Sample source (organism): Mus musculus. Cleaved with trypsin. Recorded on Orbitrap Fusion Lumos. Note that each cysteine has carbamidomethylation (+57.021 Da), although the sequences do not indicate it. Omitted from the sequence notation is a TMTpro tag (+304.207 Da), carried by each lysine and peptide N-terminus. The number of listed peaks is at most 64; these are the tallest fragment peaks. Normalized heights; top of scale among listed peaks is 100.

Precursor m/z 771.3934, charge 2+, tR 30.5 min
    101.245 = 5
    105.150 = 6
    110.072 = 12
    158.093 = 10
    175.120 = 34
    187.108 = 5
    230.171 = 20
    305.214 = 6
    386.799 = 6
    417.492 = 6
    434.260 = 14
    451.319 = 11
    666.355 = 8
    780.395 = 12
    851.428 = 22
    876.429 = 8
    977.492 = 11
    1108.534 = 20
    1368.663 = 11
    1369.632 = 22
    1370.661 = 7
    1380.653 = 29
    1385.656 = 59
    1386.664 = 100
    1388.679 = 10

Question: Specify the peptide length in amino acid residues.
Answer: Number of residues: 12.

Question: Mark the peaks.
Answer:
175.120 y1 +R
876.429 y9
977.492 y10 +T
1108.534 y11 +M
434.260 b1 +E
666.355 b3 +MT
780.395 b5 +GG
851.428 b6 +A
158.093 y1-NH3
305.214 intact tag

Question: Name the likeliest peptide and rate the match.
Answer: EMTGGAMNSALR, probability 99%

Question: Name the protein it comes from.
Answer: Regulator of G-protein signaling 14 (Rgs14, P97492), residues 247 to 258.